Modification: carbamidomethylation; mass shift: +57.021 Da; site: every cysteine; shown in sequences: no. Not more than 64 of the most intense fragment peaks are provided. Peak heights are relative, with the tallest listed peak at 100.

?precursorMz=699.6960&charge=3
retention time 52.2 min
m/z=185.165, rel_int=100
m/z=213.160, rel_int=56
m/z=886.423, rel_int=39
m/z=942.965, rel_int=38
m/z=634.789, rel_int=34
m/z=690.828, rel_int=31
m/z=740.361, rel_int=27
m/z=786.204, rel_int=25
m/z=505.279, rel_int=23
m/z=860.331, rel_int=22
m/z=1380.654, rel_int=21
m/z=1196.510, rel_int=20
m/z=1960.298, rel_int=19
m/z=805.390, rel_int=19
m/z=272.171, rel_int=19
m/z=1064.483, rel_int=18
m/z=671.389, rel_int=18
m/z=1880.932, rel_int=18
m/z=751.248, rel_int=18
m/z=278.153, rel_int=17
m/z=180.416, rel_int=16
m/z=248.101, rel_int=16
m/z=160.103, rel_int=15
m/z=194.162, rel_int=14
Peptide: VILGEHDRSSNAEAIQVMK
Certainty: good, 90%
Elemental formula: C88H149N27O30S | Theoretical neutral mass: 2096.0684 Da | Precursor mass error: -1.1 ppm | Share of listed intensity explained: 47% | Backbone bonds with an ion: 5 of 18
Marked peaks:
  185.165 a2
  213.160 b2
  278.153 y2
  505.279 y4
  740.361 b14 2+
  886.423 y16 2+
  942.965 y17 2+

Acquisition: The analysed material came from Sparus aurata. Peptides were generated by digestion with trypsin. Mass spectrometer used: Q Exactive.